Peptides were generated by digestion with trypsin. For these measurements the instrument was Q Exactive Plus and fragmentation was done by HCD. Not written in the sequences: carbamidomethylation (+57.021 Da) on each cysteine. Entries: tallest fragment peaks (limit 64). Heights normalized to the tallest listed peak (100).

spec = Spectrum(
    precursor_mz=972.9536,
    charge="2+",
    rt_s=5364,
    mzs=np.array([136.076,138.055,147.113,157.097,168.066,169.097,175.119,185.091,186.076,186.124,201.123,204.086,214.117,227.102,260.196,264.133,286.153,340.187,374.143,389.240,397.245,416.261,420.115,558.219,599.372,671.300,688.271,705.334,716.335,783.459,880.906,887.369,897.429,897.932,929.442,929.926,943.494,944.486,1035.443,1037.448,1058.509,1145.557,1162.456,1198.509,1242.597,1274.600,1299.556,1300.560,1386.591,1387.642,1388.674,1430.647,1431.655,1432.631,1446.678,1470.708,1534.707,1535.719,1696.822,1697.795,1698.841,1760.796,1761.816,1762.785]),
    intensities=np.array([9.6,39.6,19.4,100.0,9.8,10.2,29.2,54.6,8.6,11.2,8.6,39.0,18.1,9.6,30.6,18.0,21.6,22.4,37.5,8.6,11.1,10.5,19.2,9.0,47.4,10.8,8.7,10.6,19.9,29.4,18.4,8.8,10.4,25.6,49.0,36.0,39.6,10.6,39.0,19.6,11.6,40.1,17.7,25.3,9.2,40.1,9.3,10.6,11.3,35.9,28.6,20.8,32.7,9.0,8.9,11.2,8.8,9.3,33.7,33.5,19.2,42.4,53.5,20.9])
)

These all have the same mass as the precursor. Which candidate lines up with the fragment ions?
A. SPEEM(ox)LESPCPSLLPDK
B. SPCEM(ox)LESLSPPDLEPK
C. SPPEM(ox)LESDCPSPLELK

Candidate C.

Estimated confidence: 0.99
Explained peaks:
157.097 a2
185.091 b2
929.442 y16²⁺
599.372 y5
1760.796 y15
1145.557 y10
1274.600 y11
943.494 y8
260.196 y2
783.459 y7
340.187 internal-PLE
147.113 y1
880.906 y15²⁺
264.133 b3-H2O
1162.456 b10
1058.509 y9
1470.708 y13-CH4SO
671.300 b6
897.429 y16-CH4SO²⁺
227.102 internal-PE
1535.719 y13 13C
558.219 b5
1534.707 y13
887.369 b8
389.240 y3